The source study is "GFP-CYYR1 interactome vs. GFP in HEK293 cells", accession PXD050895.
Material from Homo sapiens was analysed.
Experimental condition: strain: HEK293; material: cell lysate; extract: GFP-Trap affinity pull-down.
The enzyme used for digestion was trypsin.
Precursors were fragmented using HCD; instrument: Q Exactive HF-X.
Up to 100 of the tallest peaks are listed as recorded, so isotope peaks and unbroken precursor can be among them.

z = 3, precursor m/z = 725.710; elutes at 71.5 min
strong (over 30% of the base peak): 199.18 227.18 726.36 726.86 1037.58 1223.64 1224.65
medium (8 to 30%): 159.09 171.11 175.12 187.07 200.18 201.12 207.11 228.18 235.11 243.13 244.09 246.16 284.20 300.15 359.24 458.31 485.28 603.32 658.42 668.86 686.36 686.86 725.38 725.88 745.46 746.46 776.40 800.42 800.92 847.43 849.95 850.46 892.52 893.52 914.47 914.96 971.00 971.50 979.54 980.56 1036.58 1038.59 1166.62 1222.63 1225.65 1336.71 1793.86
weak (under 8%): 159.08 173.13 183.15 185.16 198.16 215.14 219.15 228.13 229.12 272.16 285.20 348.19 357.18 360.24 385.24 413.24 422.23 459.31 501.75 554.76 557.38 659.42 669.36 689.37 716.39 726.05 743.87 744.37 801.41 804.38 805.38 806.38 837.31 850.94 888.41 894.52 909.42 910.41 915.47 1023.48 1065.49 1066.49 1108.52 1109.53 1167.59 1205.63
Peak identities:
y1 175.12
y6 2+ 422.23
y11 2+ 686.36
y12 2+ 743.87
y13 2+ 800.42
y14 2+ 849.95
y15 2+ 914.47
y16 2+ 971.00
b2 235.11
b3 348.19
y5-NH3 2+ 357.18
a2 207.11
y11 2+ M+1 686.86
y12 2+ M+1 744.37
y13 2+ M+1 800.92
y14 2+ M+1 850.46
y16 2+ M+1 971.50
Call: SFLEVLDGKIDDLHDFRR (99%)
Modified residues: none
Theoretical neutral mass: 2174.1120 Da
Intensity explained: 16%
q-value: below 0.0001
Species: Homo sapiens
Observed mass: 2174.108 Da
Order taken from the database: S1-F2, G8-D12, L13-R17
Probable co-eluting peptide: ILGEGSFSTVVLAR/2 at m/z 724.91, with b2 227.18, y2 246.16, b3 284.20, y3 359.24, b4 413.24, y4 458.31, y5 557.38, y6 658.42, y7 745.46, y8 892.52, y10 1036.58, y12 1222.63